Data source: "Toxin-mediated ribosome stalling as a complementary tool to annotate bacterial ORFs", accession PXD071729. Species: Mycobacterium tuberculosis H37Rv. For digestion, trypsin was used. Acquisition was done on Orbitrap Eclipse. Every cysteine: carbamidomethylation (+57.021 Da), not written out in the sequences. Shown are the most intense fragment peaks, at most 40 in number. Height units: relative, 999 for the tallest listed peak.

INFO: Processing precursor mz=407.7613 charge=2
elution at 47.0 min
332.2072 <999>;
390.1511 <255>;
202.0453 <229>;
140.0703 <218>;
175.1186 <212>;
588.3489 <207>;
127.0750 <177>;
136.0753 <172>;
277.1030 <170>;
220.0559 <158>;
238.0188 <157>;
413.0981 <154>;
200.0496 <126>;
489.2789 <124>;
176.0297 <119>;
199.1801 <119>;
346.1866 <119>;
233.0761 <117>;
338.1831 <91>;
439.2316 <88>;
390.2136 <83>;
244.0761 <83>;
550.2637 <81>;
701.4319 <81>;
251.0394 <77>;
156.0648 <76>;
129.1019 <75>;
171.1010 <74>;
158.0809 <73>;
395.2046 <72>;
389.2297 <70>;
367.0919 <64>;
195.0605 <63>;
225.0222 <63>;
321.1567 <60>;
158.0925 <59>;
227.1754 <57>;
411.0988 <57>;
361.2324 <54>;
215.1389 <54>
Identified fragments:
| m/z | ion |
|---|---|
| 158.0925 | y1-NH3 |
| 175.1186 | y1 |
| 199.1801 | a2 |
| 227.1754 | b2 |
| 489.2789 | y5 |
| 588.3489 | y6 |
| 701.4319 | y7 |
Leading candidate: ILVTGGVR
Posterior probability: 70%
Close rivals: LLAQLTR (30%)
Precursor neutral mass: 813.508 Da